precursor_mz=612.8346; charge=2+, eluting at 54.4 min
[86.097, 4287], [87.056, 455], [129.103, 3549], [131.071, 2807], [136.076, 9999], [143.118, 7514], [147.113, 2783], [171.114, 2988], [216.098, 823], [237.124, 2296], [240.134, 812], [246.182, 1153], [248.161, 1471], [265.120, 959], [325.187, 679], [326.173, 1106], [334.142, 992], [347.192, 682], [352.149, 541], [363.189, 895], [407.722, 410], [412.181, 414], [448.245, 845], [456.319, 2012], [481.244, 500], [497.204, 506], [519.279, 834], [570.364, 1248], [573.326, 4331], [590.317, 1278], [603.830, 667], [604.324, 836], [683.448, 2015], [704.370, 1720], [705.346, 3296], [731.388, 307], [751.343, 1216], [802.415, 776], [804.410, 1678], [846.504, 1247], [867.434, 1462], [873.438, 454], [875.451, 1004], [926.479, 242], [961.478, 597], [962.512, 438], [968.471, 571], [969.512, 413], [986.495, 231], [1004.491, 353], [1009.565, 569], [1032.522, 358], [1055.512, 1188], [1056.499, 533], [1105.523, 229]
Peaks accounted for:
  147.113 y1+ +K
  246.182 y2+ +V
  456.319 y4+ +PI
  570.364 y5+ +N
  683.448 y6+ +L
  846.504 y7+ +Y
  1009.565 y8+ +Y
  216.098 b2+ +QS
  129.103 y1-H2O+
  751.343 b6-H2O+
  961.478 b8-H2O+
  603.830 precursor-H2O++
  604.324 precursor-NH3++
  325.187 int. LNP
  86.097 L/I immonium
  87.056 N immonium
  136.076 Y immonium
Best match: QSYYLNPIVK
Certainty: near certain
Modifications: none
Monoisotopic mass: 1223.6550 Da
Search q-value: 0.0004
From protein: RNA (Uracil-5-)methyltransferase, putative (PF3D7_1133800, Q8II27)
Position in protein: 526-535
Organism: Plasmodium falciparum
Neutral mass: 1223.655 Da
Stretches of unproven order: Q1-S2, P7-I8
Probable second peptide in the scan: TLKGETTTEAVDAATAEK (3+), giving y3+ 347.192, y5+ 519.279, y6+ 590.317, y7+ 705.346, y8+ 804.410, y9+ 875.451, y10+ 1004.491, b10+ 1032.522

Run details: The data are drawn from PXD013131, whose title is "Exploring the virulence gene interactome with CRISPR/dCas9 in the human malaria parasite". The sample was obtained from Plasmodium falciparum 3D7. Recorded for this sample: strain: 3D7. The proteins had been digested by trypsin. The fragmentation method was HCD, and the measurements were made on Q Exactive HF-X.